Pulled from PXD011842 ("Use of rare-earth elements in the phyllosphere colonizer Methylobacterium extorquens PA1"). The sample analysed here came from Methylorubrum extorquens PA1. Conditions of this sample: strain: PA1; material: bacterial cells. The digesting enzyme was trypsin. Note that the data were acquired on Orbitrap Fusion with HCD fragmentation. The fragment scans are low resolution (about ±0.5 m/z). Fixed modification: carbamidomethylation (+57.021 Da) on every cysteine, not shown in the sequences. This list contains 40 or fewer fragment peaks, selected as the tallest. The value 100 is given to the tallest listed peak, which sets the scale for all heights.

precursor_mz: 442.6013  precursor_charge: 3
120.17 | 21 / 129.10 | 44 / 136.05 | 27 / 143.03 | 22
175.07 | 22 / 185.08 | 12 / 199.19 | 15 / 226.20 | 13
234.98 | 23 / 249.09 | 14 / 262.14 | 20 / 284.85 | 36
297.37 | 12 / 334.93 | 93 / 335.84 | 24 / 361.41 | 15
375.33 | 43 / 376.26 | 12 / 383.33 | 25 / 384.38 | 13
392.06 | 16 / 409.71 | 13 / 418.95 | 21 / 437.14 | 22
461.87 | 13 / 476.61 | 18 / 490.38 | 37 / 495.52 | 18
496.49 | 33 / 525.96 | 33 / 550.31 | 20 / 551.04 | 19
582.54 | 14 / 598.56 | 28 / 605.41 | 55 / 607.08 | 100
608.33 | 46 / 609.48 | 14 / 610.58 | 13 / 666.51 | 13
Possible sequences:
  ILRLPKDDISR	99%
Modified residues: none
Molecular formula: C58H104N18O17
Intensity explained: 43%
Observed mass: 1324.782 Da
Order not shown by the fragments: none
Labelled peaks: y1 = 175.07 | a2 = 199.19 | y2 = 262.14 | b5++ = 297.37 | b6++ = 361.41 | y3 = 375.33 | y3 13C = 376.26 | b3 = 383.33 | b7++ = 418.95 | b8++ = 476.61 | y4 = 490.38 | b4 = 496.49 | y9++ = 550.31 | y5 = 605.41 | y10++ = 607.08